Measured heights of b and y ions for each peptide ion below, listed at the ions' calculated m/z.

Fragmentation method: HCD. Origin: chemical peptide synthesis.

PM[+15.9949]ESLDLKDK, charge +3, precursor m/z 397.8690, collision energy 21
147.113 5 y1
245.095 7 b2
252.163 100 y4^2
262.140 7 y2
309.676 7 y5^2
374.138 5 b3
390.235 15 y3
461.170 20 b4
474.256 7 y8^2
503.319 10 y4
523.247 15 b9^2
547.774 15 y9^2
574.254 7 b5
618.346 17 y5
689.281 46 b6

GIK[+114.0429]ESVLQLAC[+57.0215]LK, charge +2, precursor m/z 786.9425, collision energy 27
147.113 5 y1
171.113 2 b2
260.197 6 y2
413.251 41 b3
420.228 20 y3
485.272 2 b8^2
491.265 22 y4
542.293 15 b4
604.349 18 y5
629.325 5 b5
701.890 100 y11^2
728.394 12 b6
732.407 23 y6
758.432 8 y12^2
841.478 9 b7
845.491 39 y7
944.560 15 y8
969.536 5 b8
1031.592 52 y9
1082.620 6 b9
1153.658 6 b10
1160.634 61 y10
1313.688 2 b11
1402.772 6 y11
1426.772 2 b12

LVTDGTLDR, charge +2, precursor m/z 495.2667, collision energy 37
175.119 37 y1
213.160 21 b2
290.146 3 y2
314.207 1 b3
403.230 6 y3
486.256 2 b5
504.278 4 y4
561.299 77 y5
676.326 23 y6
777.374 100 y7
876.442 10 y8

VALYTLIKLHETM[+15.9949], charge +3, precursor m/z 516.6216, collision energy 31
166.053 40 y1
171.113 82 b2
267.101 37 y2
284.197 12 b3
396.144 6 y3
500.778 15 y8^2
533.202 22 y4
551.302 52 y9^2
632.834 84 y10^2
646.286 20 y5
689.376 100 y11^2
724.895 97 y12^2
774.381 46 y6
887.466 41 y7
1000.550 24 y8
1101.597 35 y9
1264.661 13 y10

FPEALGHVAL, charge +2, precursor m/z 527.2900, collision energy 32
132.102 20 y1
203.139 27 y2
245.128 26 b2
302.207 4 y3
374.171 10 b3
376.690 87 b7^2
426.224 30 b8^2
439.266 9 y4
453.756 100 y9^2
461.743 15 b9^2
496.288 17 y5
558.292 3 b5
609.372 13 y6
615.314 19 b6
680.409 35 y7
752.373 68 b7
809.452 37 y8
851.441 7 b8
906.504 20 y9
922.478 1 b9

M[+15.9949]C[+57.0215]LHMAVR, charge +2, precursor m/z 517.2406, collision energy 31
175.119 44 y1
274.187 10 y2
307.166 25 y5^2
308.073 30 b2
345.224 24 y3
363.708 12 y6^2
421.157 24 b3
443.723 14 y7^2
476.265 58 y4
558.216 10 b4
613.324 100 y5
726.408 61 y6
859.362 6 b7
886.439 19 y7

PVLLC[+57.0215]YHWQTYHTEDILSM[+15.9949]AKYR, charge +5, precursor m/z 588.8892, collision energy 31
175.119 25 y1
197.128 100 b2
269.161 6 y4^2
310.213 22 b3
338.182 31 y2
342.679 14 y5^2
386.195 30 y6^2
423.297 8 b4
442.737 20 y7^2
466.277 30 y3
493.914 16 y12^3
499.279 12 y8^2
537.314 53 y4
556.792 19 y9^2
583.327 6 b5
599.297 9 b9^2
610.287 8 b14^3
621.313 22 y10^2
648.630 30 b15^3
649.821 12 b10^2
671.837 42 y11^2
684.350 19 y5
686.663 20 y16^3
731.353 9 b11^2
732.349 27 y17^3
740.367 16 y12^2
746.391 6 b6
771.382 56 y6
786.704 14 y18^3
799.882 5 b12^2
840.047 28 y19^3
872.422 20 y14^2
877.742 22 y20^3
883.449 8 b7
884.466 23 y7
915.437 11 y21^3
936.451 12 y15^2
972.441 12 b15^2
1029.491 20 y16^2

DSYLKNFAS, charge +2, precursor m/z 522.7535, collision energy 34
106.050 100 y1
177.087 34 y2
203.066 58 b2
324.155 2 y3
361.179 3 b6^2
366.130 61 b3
421.724 1 y7^2
434.714 9 b7^2
438.198 5 y4
479.214 44 b4
566.293 61 y5
607.309 21 b5
679.377 39 y6
721.352 92 b6
842.441 14 y7
868.420 68 b7
939.457 5 b8

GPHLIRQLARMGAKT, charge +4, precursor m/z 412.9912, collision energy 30
120.066 70 y1
155.081 18 b2
292.140 28 b3
337.708 6 b6^2
376.219 3 y4
377.885 5 y10^3
381.568 3 b10^3
401.738 11 b7^2
405.224 7 b4
415.580 13 y11^3
424.245 2 y8^2
453.275 31 y12^3
458.280 3 b8^2
467.935 15 b13^3
493.798 3 b9^2
498.961 100 y13^3
510.633 20 b14^3
518.309 5 b5
622.866 13 y11^2
665.880 5 b12^2
679.408 18 y12^2
701.398 9 b13^2

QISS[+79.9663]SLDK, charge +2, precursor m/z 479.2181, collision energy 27
147.113 74 y1
242.150 18 b2
262.140 19 y2
329.182 4 b3
358.647 40 y6^2
375.224 13 y3
415.189 5 y7^2
629.254 16 y5
716.286 100 y6
829.370 8 y7

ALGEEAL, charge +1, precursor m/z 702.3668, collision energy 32
132.102 56 y1
185.128 100 b2
203.139 38 y2
242.150 99 b3
332.182 27 y3
371.193 69 b4
500.235 86 b5
518.246 9 y5
571.272 52 b6
631.330 9 y6

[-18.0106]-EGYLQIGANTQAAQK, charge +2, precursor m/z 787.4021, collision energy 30
147.113 11 y1
275.171 5 y2
332.124 8 b3
346.208 12 y3
445.208 45 b4
545.304 3 y5
573.267 36 b5
646.352 6 y6
686.351 20 b6
743.372 9 b7
760.395 14 y7
831.432 10 y8
888.453 100 y9
1001.537 50 y10
1129.596 7 y11